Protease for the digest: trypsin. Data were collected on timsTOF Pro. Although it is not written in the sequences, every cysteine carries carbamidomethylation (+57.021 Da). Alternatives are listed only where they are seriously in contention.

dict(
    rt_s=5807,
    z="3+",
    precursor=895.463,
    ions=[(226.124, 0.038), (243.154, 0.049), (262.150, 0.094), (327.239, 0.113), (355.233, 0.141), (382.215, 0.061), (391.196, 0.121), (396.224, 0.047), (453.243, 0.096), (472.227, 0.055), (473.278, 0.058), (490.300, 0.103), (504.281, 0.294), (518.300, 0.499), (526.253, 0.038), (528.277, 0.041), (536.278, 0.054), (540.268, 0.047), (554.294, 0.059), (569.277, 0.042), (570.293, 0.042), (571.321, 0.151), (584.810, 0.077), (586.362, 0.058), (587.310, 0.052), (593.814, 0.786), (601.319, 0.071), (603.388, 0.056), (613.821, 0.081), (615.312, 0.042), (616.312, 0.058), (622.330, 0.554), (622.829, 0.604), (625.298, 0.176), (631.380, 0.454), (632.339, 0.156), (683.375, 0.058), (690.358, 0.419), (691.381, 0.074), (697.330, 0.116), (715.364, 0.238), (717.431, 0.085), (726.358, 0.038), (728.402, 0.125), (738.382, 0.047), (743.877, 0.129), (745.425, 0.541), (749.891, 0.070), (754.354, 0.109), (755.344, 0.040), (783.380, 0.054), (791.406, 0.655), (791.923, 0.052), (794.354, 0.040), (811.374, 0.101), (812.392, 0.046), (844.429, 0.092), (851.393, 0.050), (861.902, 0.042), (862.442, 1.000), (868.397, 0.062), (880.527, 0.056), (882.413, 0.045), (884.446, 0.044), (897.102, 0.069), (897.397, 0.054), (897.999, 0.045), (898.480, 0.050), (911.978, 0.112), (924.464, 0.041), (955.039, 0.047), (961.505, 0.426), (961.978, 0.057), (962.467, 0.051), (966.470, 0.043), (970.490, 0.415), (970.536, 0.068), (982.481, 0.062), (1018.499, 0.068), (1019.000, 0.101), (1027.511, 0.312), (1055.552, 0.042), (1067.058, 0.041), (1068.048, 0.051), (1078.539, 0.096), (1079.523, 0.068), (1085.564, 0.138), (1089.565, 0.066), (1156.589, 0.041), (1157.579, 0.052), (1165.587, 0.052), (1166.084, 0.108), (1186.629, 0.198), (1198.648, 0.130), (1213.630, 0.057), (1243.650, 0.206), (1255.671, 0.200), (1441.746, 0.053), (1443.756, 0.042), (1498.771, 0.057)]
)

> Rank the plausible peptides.
AGILYINPADLGWNPQVATWIDTR (prob. 0.99)

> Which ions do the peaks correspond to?
mz,ion
327.239,a4
355.233,b4
391.196,y3
396.224,INPA internal
490.300,a5
504.281,y4
518.300,b5
536.278,y9-H2O²⁺
584.810,y10-H2O²⁺
593.814,y10²⁺
603.388,a6
631.380,b6
690.358,y5
717.431,a7
728.402,b7-NH3
743.877,y12²⁺
745.425,b7
791.406,y6
844.429,y7-H2O
862.442,y7
961.505,y8
961.978,y17-NH3²⁺
970.490,y17²⁺
1018.499,y18-H2O²⁺
1019.000,y18-NH3²⁺
1027.511,y18²⁺
1089.565,y9
1156.589,y20-H2O²⁺
1165.587,y20²⁺
1166.084,y20²⁺ iso1
1186.629,y10
1198.648,b12
1498.771,b14

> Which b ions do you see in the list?
b4, b5, b6, b7, b12 and b14.